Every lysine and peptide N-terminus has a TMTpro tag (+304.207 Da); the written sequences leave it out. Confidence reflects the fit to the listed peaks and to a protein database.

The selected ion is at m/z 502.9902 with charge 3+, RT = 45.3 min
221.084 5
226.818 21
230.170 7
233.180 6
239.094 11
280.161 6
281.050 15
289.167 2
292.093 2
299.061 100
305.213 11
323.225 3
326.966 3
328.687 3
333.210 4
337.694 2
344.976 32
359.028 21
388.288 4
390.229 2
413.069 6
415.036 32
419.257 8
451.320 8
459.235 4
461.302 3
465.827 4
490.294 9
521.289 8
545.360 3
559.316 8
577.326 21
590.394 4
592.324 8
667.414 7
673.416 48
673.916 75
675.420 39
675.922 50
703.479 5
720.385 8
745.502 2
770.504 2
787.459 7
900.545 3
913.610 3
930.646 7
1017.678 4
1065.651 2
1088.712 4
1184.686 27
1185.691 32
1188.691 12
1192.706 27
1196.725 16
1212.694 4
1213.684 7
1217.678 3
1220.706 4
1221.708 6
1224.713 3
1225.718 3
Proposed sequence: NASPILKR, probability 90%
Molecular formula: C55[13C]14H121N15[15N]4O17; Mass error: -3.4 ppm; Intensity explained: 12%; Bond coverage: 5 of 7; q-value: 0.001; From protein: NAD-dependent malic enzyme (maeA, Q6MJE4); Position in protein: 252-259; Order taken from the database: P4-I5, K7-R8
Peak annotations:
305.213 → cleaved tag
419.257 → b1
465.827 → y5²⁺
490.294 → b2
559.316 → b3-H2O
577.326 → b3
590.394 → y2-NH3
703.479 → y3-NH3
787.459 → b5
900.545 → b6
913.610 → y5-NH3
930.646 → y5
1017.678 → y6
1088.712 → y7

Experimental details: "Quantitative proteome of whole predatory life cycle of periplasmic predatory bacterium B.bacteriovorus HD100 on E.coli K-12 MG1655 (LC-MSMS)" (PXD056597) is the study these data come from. Organism(s): Bdellovibrio bacteriovorus HD100. Conditions of this sample: strain: HD100 and K-12 MG1655; material: cell pellet; genotype: wild type; medium: Ca/HEPES buffer. Proteins were subjected to digestion with trypsin. Data were collected on Orbitrap Fusion Lumos.